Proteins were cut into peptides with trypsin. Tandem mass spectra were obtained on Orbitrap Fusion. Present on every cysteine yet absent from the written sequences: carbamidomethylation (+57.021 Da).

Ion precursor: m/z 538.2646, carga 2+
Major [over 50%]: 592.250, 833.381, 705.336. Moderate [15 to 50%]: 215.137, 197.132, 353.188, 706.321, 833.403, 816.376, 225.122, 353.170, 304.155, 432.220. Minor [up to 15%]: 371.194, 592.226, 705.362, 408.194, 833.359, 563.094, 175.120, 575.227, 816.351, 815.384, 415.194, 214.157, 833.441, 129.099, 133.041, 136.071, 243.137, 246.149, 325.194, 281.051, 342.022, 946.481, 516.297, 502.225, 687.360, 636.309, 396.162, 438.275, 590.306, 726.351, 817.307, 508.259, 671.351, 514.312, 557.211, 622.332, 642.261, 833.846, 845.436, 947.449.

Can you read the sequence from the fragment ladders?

Precursor at m/z 538.2646 and 2+, hence neutral mass 1074.515 Da.

y ladder, read from the C-terminal end, beginning with water plus a proton (19.018):
y1 175.120: +156.102 = R
y3 432.220: +257.100 = perhaps A + W, or C(+57.02) + P, or E + Q (order unknown)
y4 592.250: +160.030 = C(+57.02)
y5 705.336: +113.086 = L/I
y6 833.403: +128.067 = Q
y7 946.481: +113.078 = L/I
The last y ion falls 129.04 short of MH+, which corresponds to E

b ladder, read from the N-terminal end, beginning with a proton (1.007):
b2 243.137: +242.130 = perhaps E + L/I, or K + N (order unknown)
b3 371.194: +128.057 = Q

From these steps alone: ELQLC<257.100>R. L stands for leucine or isoleucine, which have the same mass.

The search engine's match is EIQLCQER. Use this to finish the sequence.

257.100: QE, 257.101 by calculation
The peptide's calculated mass is 1074.513 Da.

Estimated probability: 99%
Ions assigned: 592.250 y4 | 705.336 y5 | 215.137 a2 | 353.188 b3-H2O | 833.403 y6 | 816.376 y6-NH3 | 225.122 b2-H2O | 353.170 y5(2+) | 432.220 y3 | 371.194 b3 | 408.194 y6-H2O(2+) | 175.120 y1 | 575.227 y4-NH3 | 815.384 y6-H2O | 415.194 y3-NH3 | 243.137 b2 | 946.481 y7